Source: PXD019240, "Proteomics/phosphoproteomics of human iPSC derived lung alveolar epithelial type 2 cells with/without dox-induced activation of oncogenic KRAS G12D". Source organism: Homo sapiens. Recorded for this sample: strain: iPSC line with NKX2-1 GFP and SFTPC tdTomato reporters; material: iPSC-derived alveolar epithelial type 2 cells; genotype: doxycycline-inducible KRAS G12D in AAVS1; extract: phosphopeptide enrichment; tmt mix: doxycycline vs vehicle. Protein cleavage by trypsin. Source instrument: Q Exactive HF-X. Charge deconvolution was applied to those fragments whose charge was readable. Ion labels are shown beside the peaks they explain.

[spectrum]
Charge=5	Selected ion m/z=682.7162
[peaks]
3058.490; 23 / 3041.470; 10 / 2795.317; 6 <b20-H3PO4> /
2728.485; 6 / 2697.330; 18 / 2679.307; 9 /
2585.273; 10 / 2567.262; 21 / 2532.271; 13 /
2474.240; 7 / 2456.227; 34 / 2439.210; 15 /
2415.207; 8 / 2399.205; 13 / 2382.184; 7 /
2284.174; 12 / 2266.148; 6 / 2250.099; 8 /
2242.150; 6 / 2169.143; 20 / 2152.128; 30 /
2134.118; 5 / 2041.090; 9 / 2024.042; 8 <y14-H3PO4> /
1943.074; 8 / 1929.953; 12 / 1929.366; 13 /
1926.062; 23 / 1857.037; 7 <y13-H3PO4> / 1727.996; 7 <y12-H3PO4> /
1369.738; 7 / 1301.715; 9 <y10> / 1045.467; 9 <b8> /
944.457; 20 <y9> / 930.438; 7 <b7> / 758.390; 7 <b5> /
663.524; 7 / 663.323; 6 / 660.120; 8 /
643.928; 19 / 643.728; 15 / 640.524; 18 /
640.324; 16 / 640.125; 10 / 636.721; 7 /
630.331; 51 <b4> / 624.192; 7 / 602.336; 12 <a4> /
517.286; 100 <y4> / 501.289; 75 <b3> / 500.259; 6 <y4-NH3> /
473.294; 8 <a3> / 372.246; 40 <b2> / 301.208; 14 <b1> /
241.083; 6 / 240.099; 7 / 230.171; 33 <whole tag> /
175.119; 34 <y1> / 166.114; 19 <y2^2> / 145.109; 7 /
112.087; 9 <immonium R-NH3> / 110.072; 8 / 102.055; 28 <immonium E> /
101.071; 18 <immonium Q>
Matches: {"(tmt)-AAEEQGDDQDS(ph)EK(tmt)S(ph)K(tmt)PAGSDGERR": 0.98}
Chemical formula: C123[13C]12H222N37[15N]3O58P2
Calculated monoisotopic mass: 3408.5441 Da
Intensity explained: 52%
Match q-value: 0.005
Source protein: Heterogeneous nuclear ribonucleoprotein U-like protein 2 (HNRNPUL2, Q1KMD3)
Position in protein: 175-198
Protein's organism: Homo sapiens
Residues whose order the peaks leave open: G6-D7, Q9-S14, P16-D20, G21-E22